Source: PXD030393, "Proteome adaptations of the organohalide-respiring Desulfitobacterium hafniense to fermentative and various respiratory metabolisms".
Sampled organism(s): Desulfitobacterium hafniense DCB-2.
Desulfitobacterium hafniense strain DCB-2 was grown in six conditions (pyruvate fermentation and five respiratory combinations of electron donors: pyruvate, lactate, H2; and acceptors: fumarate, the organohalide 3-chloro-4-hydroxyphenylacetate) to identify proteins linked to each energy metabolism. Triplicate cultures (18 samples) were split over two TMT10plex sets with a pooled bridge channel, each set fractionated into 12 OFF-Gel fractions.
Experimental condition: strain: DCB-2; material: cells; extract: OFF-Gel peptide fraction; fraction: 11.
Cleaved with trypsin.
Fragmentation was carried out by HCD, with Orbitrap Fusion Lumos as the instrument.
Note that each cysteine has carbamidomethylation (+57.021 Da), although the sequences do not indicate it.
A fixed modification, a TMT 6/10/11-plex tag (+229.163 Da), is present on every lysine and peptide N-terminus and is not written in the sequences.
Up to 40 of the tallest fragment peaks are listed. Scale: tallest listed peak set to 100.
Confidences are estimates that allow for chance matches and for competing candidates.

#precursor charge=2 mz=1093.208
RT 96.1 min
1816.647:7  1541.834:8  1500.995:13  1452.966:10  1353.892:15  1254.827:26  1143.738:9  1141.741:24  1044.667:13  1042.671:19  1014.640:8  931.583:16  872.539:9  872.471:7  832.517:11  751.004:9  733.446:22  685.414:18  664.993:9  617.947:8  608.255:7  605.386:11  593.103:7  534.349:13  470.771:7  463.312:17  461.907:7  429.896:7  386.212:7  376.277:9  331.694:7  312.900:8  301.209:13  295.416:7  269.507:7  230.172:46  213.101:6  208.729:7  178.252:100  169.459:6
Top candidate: ALGVDKVIVVGAAASK, probability 0.99
Calculated mass: 2184.3814 Da | Matched intensity: 56% | Backbone bonds with an ion: 11 of 15 | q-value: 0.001 | Neutral mass: 2184.401 Da | Residues the ladder does not order: L2-D5, G11-A12
Marked peaks: 230.172 = whole tag, 301.209 = b1+, 376.277 = y1+, 463.312 = y2+, 534.349 = y3+, 605.386 = y4+, 685.414 = b5+, 733.446 = y6+, 751.004 = y11++, 832.517 = y7+, 931.583 = y8+, 1042.671 = b6+, 1044.667 = y9+, 1141.741 = b7+, 1143.738 = y10+, 1254.827 = b8+, 1353.892 = b9+, 1452.966 = b10+, 1500.995 = y11+